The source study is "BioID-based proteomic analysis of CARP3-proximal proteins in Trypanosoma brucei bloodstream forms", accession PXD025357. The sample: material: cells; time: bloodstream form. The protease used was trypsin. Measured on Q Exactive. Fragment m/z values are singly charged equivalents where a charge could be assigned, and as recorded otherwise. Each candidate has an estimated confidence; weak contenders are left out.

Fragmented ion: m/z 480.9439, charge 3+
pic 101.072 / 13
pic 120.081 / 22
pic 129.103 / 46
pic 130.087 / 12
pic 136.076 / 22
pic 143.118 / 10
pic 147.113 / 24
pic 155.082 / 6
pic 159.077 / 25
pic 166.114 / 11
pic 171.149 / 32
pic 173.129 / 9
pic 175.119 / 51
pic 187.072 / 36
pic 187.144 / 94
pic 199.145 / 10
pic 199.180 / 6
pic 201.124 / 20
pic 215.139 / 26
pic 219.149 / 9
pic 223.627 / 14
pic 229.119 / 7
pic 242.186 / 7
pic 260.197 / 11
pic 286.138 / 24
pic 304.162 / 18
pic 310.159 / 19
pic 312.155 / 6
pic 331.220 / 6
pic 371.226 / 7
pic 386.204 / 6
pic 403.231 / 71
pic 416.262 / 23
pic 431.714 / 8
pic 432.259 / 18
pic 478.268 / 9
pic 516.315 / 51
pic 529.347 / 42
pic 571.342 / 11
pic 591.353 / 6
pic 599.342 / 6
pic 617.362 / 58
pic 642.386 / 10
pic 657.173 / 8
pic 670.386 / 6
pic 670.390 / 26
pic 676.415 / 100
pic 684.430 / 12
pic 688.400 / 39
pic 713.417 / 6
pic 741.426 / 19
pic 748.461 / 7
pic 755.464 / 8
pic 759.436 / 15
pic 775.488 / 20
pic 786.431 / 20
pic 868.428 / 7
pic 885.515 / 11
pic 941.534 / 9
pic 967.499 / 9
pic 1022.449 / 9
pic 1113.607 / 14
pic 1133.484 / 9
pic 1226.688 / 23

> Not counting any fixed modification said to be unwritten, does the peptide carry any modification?
No, none to report.

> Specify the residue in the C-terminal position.
Lysine (K).

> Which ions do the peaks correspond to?
147.113 -> y1, 260.197 -> y2, 748.461 -> y6, 885.515 -> y7, 1113.607 -> y9, 1226.688 -> y10, 670.390 -> y11^2, 215.139 -> b2, 129.103 -> y1-H2O, 130.087 -> y1-NH3, 242.186 -> y2-H2O, 617.362 -> y5-H2O, 187.144 -> a2, 120.081 -> Imm-F

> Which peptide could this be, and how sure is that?
1. TLINNHLEFVIK (prob. 99%)

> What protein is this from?
Transmembrane 9 superfamily member (Tb03.26J7.350, Q580M3), residues 181 to 192.

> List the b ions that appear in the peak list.
b2.

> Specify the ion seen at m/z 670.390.
m/z 670.390 is identified as y11^2, representing the last 11 residues (LINNHLEFVIK), charge 2+.